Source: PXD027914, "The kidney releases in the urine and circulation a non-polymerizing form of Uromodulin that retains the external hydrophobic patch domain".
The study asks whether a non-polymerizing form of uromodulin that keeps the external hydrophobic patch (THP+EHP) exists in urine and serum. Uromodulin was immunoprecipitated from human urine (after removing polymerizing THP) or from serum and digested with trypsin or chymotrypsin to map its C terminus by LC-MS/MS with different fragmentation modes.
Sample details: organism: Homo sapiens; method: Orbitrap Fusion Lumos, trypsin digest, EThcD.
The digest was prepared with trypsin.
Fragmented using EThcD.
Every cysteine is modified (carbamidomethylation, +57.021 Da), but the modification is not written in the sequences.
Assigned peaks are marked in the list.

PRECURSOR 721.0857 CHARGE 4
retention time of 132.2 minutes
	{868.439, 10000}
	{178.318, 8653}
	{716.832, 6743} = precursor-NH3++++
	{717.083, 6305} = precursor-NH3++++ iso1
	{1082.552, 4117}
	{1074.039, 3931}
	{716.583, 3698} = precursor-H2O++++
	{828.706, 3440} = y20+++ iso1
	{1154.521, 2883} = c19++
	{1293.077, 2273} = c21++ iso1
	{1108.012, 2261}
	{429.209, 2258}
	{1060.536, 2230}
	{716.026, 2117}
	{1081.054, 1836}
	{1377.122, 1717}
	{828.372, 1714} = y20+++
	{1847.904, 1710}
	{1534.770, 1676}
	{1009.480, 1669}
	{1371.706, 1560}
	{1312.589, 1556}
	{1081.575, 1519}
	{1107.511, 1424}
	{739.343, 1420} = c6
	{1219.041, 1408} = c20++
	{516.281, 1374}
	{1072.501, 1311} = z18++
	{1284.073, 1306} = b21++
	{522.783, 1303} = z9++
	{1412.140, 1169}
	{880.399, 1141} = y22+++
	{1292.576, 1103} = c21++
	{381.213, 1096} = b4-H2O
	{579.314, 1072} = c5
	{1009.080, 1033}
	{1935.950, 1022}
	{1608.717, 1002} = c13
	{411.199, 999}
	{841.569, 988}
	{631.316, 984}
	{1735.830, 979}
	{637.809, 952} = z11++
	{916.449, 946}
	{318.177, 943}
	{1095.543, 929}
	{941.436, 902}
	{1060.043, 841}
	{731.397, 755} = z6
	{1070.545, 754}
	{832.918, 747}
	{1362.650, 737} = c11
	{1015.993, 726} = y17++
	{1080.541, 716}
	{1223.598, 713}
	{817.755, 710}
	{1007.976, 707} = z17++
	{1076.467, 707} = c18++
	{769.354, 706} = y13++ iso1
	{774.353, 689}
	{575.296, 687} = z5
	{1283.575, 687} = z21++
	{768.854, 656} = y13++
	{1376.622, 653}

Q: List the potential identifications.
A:
1. EIGVYCELHPFDMDDEAIREFAPK (0.99)